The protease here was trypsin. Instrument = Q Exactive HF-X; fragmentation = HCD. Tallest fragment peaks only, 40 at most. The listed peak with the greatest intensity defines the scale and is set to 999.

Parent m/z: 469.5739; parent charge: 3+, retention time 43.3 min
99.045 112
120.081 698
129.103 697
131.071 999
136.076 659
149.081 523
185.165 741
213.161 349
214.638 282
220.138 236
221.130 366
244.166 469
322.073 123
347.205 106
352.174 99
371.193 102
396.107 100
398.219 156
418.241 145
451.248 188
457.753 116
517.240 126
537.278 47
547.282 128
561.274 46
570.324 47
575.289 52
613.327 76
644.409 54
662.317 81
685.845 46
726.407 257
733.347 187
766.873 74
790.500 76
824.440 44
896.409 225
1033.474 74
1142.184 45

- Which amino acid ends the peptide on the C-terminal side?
  R, that is, arginine.

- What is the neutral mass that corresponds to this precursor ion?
  M = (m/z − 1.00728) × 3 = 1405.700 Da.

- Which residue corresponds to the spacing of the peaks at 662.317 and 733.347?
  Measured gap 71.030 versus residue mass 71.037: a match to alanine (A).

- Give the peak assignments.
  y3 +TAR (347.21), y4 +A (418.24), y5 +E (547.28), y6 +D (662.32), y7 +A (733.35), y8 +Y (896.41), y9 +H (1033.47), y9²⁺ (517.24), FLH internal (398.22), imm F (120.08), imm Y (136.08)

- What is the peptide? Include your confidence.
  - IFLHYADEATAR (prob. 0.99)